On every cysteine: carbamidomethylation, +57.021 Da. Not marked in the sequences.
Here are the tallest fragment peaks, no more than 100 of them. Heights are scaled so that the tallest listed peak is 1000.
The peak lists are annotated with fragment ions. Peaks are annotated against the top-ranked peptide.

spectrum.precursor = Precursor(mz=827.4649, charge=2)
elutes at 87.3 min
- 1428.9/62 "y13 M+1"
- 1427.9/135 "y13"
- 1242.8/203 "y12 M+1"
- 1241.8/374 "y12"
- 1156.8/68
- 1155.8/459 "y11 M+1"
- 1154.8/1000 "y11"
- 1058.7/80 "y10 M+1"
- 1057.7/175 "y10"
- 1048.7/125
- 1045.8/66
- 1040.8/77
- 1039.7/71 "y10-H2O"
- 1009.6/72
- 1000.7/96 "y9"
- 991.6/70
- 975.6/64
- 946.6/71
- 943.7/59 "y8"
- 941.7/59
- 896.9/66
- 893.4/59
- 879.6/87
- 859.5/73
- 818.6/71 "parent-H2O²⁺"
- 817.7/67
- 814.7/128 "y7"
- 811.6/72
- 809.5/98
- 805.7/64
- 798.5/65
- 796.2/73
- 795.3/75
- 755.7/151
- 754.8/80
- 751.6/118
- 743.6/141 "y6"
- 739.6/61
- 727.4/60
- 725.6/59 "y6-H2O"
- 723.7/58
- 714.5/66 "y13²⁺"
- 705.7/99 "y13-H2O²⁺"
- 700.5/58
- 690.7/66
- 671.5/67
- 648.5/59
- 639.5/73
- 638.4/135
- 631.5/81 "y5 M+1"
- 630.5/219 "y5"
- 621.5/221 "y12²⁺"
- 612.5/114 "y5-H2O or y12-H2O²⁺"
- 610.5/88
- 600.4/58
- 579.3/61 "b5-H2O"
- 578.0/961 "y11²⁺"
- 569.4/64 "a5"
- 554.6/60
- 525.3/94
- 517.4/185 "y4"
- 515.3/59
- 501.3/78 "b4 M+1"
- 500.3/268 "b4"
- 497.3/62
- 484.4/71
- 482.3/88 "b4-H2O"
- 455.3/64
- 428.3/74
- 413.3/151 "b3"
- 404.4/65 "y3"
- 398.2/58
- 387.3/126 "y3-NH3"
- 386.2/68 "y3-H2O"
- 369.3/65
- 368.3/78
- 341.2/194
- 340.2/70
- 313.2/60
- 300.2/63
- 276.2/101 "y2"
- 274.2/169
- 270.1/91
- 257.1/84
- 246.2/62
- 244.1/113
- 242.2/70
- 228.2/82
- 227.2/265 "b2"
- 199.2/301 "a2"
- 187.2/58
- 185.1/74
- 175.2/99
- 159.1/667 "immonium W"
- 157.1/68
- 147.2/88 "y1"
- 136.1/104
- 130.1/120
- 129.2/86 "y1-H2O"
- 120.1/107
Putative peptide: LLWSPGGEALLLQEK (firm)
Calculated mass: 1652.9138 Da
Matched intensity: 60%
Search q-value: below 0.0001
Measured neutral mass: 1652.915 Da
Order not shown by the fragments: none

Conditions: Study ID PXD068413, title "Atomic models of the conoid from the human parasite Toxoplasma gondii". Species sampled: Toxoplasma gondii. Protease: trypsin. Analysis was carried out on Orbitrap Eclipse. Fragments were measured at unit resolution, so match them within 0.5 m/z.